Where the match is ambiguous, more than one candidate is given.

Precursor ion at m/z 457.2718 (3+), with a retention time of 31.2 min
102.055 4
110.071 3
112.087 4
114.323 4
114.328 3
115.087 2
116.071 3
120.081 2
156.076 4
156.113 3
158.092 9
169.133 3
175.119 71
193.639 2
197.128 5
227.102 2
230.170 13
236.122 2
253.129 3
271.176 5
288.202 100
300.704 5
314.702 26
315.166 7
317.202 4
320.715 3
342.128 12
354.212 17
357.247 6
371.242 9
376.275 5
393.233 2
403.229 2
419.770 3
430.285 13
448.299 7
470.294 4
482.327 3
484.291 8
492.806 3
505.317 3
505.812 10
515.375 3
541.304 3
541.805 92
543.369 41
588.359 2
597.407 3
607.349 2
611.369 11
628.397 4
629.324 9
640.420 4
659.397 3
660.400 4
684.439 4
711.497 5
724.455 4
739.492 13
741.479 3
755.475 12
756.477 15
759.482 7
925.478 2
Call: [+229.1629]-RLEIPEDLR - firm, 99%
Formula: C57[13C]4H105N16[15N]O18
Theoretical neutral mass: 1368.7928 Da
Explained intensity: 62%
Cleavages seen: 7 of 8
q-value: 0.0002
Precursor neutral mass: 1368.794 Da
Residues whose order the peaks leave open: L2-E3
Explained peaks: 175.12 [y1]; 288.20 [y2]; 403.23 [y3]; 629.32 [y5]; 315.17 [y5++]; 193.64 [b1++]; 628.40 [b3]; 314.70 [b3++]; 741.48 [b4]; 371.24 [b4++]; 419.77 [b5++]; 484.29 [b6++]; 541.81 [b7++]; 158.09 [y1-NH3]; 271.18 [y2-NH3]; 482.33 [b2-NH3]; 611.37 [b3-NH3]; 724.46 [b4-NH3]; 227.10 [PE internal]; 342.13 [PED internal]; 102.06 [E immonium]; 112.09 [R-NH3 immonium]; 230.17 [whole tag]

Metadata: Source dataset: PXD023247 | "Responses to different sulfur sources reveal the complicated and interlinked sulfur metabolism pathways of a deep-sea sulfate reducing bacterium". The analysed material came from Oceanidesulfovibrio marinus. Conditions of this sample: run type: fraction series; strain: CS1; material: cells. Proteolytic enzyme: trypsin. Tandem mass spectra were obtained on Q Exactive Plus by means of HCD fragmentation.